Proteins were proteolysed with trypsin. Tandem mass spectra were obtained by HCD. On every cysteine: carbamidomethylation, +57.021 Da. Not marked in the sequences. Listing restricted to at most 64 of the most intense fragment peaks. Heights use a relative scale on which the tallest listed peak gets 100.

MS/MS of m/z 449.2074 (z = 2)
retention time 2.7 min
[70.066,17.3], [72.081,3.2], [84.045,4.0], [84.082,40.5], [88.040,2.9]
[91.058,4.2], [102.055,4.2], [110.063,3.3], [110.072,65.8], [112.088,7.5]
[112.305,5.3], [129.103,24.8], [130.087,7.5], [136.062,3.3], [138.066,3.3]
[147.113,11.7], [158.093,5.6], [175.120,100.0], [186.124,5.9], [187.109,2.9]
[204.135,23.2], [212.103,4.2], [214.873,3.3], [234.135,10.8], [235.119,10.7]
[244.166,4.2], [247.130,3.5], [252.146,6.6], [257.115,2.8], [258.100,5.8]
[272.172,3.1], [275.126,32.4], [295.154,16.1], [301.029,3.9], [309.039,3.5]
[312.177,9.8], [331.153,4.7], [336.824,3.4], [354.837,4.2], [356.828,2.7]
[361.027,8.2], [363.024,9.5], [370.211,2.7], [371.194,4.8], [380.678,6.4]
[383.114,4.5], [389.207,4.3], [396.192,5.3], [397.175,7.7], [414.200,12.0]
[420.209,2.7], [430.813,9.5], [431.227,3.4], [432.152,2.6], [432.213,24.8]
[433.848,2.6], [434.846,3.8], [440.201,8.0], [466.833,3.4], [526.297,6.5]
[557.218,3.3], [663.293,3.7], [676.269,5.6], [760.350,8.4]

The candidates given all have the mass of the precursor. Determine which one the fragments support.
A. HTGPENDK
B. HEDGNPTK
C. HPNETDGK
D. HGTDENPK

Answer: C

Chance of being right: 99%
Marked peaks: y1 (147.113), y2 (204.135), y4 (420.209), y5++ (275.126), y6 (663.293), y7 (760.350), y7++ (380.678), b2 (235.119), y1-H2O (129.103), y1-NH3 (130.087), y2-H2O (186.124), y2-NH3 (187.109), b3-H2O (331.153), b6-H2O (676.269), precursor-H2O++ (440.201), int(PNETD) (557.218), imm P (70.066), imm E-H2O (84.045), imm K-NH3 (84.082), imm D (88.040), imm E (102.055), imm H (110.072)